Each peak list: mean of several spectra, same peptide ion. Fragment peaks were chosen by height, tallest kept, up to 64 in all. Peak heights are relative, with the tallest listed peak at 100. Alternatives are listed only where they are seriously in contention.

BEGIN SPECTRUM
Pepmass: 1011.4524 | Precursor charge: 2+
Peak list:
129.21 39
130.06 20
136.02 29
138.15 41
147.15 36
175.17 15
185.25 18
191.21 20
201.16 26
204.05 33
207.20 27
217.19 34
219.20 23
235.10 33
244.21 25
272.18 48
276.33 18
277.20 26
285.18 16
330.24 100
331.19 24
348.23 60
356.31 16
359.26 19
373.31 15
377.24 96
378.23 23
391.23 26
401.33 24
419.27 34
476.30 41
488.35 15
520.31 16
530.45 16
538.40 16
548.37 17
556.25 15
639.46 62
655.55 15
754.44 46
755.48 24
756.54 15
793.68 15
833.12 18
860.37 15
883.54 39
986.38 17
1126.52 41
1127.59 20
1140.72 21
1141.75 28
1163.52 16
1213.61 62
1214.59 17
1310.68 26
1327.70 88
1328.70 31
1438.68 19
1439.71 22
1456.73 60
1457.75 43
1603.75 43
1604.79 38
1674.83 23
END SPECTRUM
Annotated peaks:
  129.21 y(1)-H2O
  136.02 imm(Y)
  147.15 y(1)
  207.20 a(2)
  217.19 b(2)-H2O
  235.10 b(2)
  276.33 y(2)
  330.24 b(3)-H2O
  348.23 b(3)
  359.26 y(3)-H2O
  377.24 y(3)
  378.23 y(3) 13C
  391.23 a(4)
  401.33 b(4)-H2O
  419.27 b(4)
  476.30 y(4)
  538.40 a(5)
  548.37 b(5)-H2O
  639.46 y(5)
  655.55 y(11)-H2O²⁺
  754.44 y(6)
  755.48 y(6) 13C
  883.54 y(7)
  1126.52 y(9)
  1127.59 y(9) 13C
  1213.61 y(10)
  1214.59 y(10) 13C
  1310.68 y(11)-NH3
  1327.70 y(11)
  1328.70 y(11) 13C
  1438.68 y(12)-H2O
  1439.71 y(12)-NH3
  1456.73 y(12)
  1457.75 y(12) 13C
  1603.75 y(13)
  1604.79 y(13) 13C
  1674.83 y(14)
Peptide matches:
1) FSLAFENSNEEDYVTEK	99%
Theoretical neutral mass: 2020.8902 Da; Explained intensity: 71%; Cleavages seen: 14 of 16; Order not shown by the fragments: F1-S2, N9-E10

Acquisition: Origin (species): Zea mays. These are HCD spectra. Fragment m/z values are accurate only to about 0.5.